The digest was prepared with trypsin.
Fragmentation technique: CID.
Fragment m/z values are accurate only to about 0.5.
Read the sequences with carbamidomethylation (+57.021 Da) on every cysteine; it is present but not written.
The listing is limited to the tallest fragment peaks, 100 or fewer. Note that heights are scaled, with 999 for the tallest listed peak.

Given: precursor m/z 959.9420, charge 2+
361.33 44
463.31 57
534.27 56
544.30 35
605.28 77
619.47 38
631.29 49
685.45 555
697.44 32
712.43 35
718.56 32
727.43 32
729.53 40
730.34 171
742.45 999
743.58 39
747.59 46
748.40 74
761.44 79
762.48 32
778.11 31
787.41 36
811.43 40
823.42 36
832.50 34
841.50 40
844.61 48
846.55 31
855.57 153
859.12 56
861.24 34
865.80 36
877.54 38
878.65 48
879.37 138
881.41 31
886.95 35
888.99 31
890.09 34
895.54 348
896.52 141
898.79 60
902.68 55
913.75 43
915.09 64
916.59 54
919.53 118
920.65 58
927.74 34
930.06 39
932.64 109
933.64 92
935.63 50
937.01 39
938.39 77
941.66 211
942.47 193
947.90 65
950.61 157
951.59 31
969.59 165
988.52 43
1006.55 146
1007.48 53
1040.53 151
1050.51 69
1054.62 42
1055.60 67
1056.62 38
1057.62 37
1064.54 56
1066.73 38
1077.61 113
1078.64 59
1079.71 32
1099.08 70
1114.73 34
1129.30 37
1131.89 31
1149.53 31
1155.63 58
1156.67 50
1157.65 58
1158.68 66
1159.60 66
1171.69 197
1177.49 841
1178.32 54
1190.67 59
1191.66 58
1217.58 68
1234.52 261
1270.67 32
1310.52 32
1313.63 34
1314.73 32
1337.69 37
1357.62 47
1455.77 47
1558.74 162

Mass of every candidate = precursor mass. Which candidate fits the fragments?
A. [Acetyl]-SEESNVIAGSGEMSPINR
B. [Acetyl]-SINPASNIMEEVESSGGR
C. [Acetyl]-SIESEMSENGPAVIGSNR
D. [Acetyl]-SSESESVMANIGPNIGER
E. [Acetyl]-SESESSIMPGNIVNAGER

Option D. Ion matches (b and y): 2 for A, 4 for B, 2 for C, 18 for D and 8 for E.

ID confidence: 99%
Ions assigned: 742.45: y7, 1177.49: b11, 685.45: y6, 895.54: y17^2, 1234.52: b12, 1171.69: y11, 730.34: b7-18, 969.59: y9, 1558.74: b15, 855.57: y8, 1040.53: y10, 879.37: b8, 748.40: b7, 1217.58: b12-17, 1064.54: b10, 534.27: a5, 1178.32: b11 isotope, 631.29: b6-18, 361.33: y3, 743.58: y7 isotope, 544.30: b5-18, 1313.63: b13-18, 1270.67: y12, 1149.53: a11